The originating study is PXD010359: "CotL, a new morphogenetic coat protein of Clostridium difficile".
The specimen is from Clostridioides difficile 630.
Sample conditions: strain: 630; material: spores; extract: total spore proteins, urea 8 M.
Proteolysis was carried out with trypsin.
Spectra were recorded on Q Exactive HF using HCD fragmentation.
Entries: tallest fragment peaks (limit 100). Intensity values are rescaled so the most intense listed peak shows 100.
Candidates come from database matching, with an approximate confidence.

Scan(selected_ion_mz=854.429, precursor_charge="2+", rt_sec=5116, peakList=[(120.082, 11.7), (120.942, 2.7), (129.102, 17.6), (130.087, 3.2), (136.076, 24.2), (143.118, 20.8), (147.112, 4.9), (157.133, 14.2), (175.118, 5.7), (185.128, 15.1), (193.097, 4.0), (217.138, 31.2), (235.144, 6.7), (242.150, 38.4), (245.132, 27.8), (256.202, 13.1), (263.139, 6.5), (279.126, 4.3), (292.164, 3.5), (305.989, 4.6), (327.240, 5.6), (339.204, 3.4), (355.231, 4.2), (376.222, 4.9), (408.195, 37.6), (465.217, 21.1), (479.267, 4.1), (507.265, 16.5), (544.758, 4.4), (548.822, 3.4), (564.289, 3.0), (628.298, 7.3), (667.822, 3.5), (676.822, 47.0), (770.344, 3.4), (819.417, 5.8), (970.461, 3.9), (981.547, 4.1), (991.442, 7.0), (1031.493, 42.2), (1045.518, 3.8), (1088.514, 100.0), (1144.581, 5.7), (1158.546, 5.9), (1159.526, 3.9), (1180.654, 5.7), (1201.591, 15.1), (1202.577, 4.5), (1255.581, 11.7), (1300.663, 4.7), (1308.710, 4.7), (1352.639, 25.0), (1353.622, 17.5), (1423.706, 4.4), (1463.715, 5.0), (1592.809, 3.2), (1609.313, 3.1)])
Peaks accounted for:
- F immonium, 120.082
- Y immonium, 136.076
- y1, 175.118
- a2, 217.138
- internal YV-CO, 235.144
- b2, 245.132
- internal YV, 263.139
- internal IYV, 376.222
- b3, 408.195
- a4, 479.267
- b4, 507.265
- y9(2+), 544.758
- y7, 819.417
- y8, 991.442
- y9, 1088.514
- y10, 1201.591
- y11, 1300.663
- y12, 1463.715
Proposed sequence: MIYVIPD[+57.0215]FQNPTGR [90%]
Calculated monoisotopic mass: 1706.8450 Da
Matched intensity: 44%
Backbone bonds with an ion: 7 of 13
Source protein: Aminotransferase (CD630_36640, Q181R8)
Protein's organism: Clostridioides difficile
Neutral mass: 1706.843 Da